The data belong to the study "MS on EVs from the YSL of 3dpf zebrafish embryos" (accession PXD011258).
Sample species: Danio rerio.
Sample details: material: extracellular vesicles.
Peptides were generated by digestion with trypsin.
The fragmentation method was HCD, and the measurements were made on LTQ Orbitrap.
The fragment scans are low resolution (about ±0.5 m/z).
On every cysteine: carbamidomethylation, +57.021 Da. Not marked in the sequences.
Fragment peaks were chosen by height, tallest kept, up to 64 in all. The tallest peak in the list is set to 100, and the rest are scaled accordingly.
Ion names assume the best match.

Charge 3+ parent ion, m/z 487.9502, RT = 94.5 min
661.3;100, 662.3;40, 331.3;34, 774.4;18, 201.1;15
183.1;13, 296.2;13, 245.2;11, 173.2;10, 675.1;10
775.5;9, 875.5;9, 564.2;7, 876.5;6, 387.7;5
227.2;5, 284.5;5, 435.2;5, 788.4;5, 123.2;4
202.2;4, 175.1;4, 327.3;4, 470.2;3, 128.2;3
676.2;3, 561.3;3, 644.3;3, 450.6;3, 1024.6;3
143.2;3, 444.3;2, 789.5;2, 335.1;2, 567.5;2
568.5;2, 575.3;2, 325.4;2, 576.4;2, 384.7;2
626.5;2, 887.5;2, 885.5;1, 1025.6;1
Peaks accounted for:
175.1,y1
183.1,a2
335.1,y2
444.3,y7(2+)
561.3,y4
575.3,b5
644.3,b11(2+)
675.1,y11(2+)
788.4,y6
789.5,y6 M+1
887.5,y7
1024.6,y8
1025.6,y8 M+1
Putative peptide: LPVQHVLNLLCR
Match confidence: good
Modified residues: only the fixed ones | Calculated mass: 1460.8286 Da | Precursor error: +0.1 ppm | Backbone bonds with an ion: 7 of 11 | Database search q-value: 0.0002 | Source protein: Proline-, glutamic acid- and leucine-rich protein 1 (pelp1, A0AA52KV99) | Neutral mass: 1460.829 Da | Residues the ladder does not order: P2-Q4, L7-N8